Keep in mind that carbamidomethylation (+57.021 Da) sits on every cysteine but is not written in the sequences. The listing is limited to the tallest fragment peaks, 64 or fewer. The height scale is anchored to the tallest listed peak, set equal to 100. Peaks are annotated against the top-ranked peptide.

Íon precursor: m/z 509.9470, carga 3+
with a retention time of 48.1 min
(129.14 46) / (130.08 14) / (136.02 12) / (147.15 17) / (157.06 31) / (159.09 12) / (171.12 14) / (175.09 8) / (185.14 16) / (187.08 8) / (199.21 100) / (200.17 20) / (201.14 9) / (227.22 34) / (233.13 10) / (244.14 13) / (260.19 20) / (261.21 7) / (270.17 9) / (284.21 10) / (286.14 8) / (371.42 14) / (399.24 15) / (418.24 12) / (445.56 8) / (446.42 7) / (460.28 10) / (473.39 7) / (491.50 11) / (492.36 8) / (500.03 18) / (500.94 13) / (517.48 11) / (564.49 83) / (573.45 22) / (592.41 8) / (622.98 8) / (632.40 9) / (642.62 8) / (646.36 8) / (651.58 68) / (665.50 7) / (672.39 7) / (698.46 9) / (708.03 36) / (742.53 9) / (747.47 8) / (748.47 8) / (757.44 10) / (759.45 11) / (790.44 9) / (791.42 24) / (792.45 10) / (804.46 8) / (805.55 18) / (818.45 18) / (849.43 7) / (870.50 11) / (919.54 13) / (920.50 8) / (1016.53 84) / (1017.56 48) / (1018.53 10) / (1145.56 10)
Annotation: 147.15 y1, 260.19 y2, 517.48 y4, 632.40 y5, 747.47 y6, 818.45 y7, 919.54 y8, 460.28 y8++, 1016.53 y9, 1145.56 y10, 573.45 y10++, 622.98 y11++, 651.58 y12++, 708.03 y13++, 227.22 b2, 284.21 b3, 129.14 y1-H2O, 564.49 y10-H2O++, 199.21 a2, 920.50 y8 isotope, 1017.56 y9 isotope
Match: ILGVEPTADDKEIK, 0.99
Monoisotopic mass: 1526.8192 Da | Mass error: -0.0 ppm | Intensity explained: 58% | Backbone bonds with an ion: 12 of 13 | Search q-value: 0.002 | Order taken from the database: K11-E12

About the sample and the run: Cleaved with trypsin. For these measurements the instrument was Orbitrap Fusion and fragmentation was done by HCD. Fragment masses are of low resolution, good to about 0.5 m/z.